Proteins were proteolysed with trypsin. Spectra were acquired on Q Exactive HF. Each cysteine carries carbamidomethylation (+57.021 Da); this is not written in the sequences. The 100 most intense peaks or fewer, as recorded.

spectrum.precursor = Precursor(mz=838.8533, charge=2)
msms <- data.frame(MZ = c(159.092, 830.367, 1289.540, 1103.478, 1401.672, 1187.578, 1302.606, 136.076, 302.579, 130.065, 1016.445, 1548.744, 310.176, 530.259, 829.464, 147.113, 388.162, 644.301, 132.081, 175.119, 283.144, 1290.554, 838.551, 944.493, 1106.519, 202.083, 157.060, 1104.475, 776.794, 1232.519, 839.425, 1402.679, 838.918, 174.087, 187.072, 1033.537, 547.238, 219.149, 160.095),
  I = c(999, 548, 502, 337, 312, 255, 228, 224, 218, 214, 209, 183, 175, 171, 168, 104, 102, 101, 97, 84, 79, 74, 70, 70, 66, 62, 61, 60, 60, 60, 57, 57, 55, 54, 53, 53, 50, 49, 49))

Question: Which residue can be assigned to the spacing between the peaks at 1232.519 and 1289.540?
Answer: Delta = 57.021; match: glycine (G) (residue mass 57.021).

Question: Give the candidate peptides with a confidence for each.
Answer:
- NSWGESWGENGYYK | 99%

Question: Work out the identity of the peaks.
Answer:
y1	147.113
y2	310.176
y4	530.259
y5	644.301
y7	830.367
y8	1016.445
y9	1103.478
y10	1232.519
y11	1289.540
b2	202.083
b3	388.162
a2	174.087
internal-GE	187.072
immonium Y	136.076
immonium W	159.092
immonium W iso1	160.095
y9 iso1	1104.475
y11 iso1	1290.554
Probably co-isolated: KFVDNEDLQVQWR (2+, m/z 838.92): y1 175.119, y6 829.464, y7 944.493, y9 1187.578, y10 1302.606, y11 1401.672, y12 1548.744